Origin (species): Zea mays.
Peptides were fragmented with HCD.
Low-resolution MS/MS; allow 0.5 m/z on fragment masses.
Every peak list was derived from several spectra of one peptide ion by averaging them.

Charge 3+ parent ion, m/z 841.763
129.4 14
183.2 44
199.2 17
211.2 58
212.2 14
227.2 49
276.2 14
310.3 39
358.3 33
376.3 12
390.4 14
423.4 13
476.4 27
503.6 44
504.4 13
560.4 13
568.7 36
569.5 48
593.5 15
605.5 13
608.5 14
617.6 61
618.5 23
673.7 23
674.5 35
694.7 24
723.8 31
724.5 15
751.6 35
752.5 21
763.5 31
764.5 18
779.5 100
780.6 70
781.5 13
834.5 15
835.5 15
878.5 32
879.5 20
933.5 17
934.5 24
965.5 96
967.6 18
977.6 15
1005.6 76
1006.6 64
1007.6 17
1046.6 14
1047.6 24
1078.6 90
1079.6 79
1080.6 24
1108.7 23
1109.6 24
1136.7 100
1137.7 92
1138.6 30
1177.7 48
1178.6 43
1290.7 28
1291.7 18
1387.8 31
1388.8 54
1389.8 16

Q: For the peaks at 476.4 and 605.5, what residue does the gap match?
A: A difference of 129.1 is observed; it matches glutamate (E), residue mass 129.0.

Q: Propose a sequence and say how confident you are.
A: GHRIESVPEMPLVISDSAESIEK 99%

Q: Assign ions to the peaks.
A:
276.2: y2
390.4: b7++
476.4: y4
503.6: b9++
593.5: b5
605.5: y5
608.5: b11-H2O++
617.6: b11++
694.7: y13++
723.8: b13++
763.5: y7
764.5: y7 13C
779.5: b7
878.5: y8
879.5: y8 13C
965.5: y9
977.6: a9
1005.6: b9
1078.6: y10
1108.7: a10
1136.7: b10
1177.7: y11
1178.6: y11 13C
1290.7: y12
1291.7: y12 13C
1387.8: y13

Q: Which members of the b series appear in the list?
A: b5, b7, b9, b10, b11 and b13.

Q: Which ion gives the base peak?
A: m/z 1136.7 corresponds to b10, i.e. the first 10 residues (GHRIESVPEM), charge 1+.

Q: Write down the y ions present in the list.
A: y2, y4, y5, y7, y8, y9, y10, y11, y12 and y13.

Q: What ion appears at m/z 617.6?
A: m/z 617.6 represents b11++, namely the first 11 residues (GHRIESVPEMP), charge 2+.